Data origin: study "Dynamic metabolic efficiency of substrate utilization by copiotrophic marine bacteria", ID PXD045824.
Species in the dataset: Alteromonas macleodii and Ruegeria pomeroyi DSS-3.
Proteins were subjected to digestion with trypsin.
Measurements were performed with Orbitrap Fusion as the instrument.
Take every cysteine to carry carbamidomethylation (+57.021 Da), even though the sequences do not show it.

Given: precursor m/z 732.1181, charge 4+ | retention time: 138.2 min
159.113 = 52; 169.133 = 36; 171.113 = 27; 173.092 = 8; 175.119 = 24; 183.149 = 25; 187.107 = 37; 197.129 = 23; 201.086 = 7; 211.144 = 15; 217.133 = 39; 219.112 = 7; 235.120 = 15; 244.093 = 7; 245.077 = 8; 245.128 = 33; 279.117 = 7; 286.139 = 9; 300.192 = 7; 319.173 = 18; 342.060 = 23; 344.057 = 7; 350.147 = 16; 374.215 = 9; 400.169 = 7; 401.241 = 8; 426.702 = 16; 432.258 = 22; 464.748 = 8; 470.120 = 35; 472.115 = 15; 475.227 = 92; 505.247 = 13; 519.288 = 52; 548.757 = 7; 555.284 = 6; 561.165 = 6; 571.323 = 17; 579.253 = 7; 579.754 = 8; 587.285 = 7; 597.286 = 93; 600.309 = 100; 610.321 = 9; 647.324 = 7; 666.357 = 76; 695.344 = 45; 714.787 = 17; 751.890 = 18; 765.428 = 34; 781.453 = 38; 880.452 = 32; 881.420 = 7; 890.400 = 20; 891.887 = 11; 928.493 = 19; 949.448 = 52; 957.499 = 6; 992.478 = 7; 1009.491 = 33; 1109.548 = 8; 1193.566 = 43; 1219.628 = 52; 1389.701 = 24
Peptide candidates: {"SVLTGLDEAATSFMIPVPFPHDPEAQR": "99%"}
Modifications: none
Elemental formula: C131H201N33O41S
Calculated monoisotopic mass: 2924.4378 Da
Precursor mass error: +1.9 ppm
Cleavages seen: 13 of 26
Protein: Phospholipid/glycerol acyltransferase domain-containing protein (SPO0716, Q5LVI5)
Location: 136-162
Protein's organism: Ruegeria pomeroyi
Precursor neutral mass: 2924.443 Da
Fragment assignments: y5+ 600.309; y10++ 597.286; y8++ 475.227; a2+ 159.113; y8+ 949.448; y12++ 695.344; y10+ 1193.566; int(PF-CO) 217.133; b2+ 187.107; int(PV-CO) 169.133; int(PF) 245.128; int(GL) 171.113; int(IP-CO) 183.149; y12+ 1389.701; y1+ 175.119; int(PV) 197.129; y13++ 751.890; int(PHD) 350.147; y7++ 426.702; int(IP) 211.144; int(PH) 235.120; int(GLD) 286.139; y3+ 374.215; b4+ 401.241; int(DE) 245.077; int(AT) 173.092; int(FM) 279.117; int(EA) 201.086; b3+ 300.192; y9++ 548.757; b10+ 957.499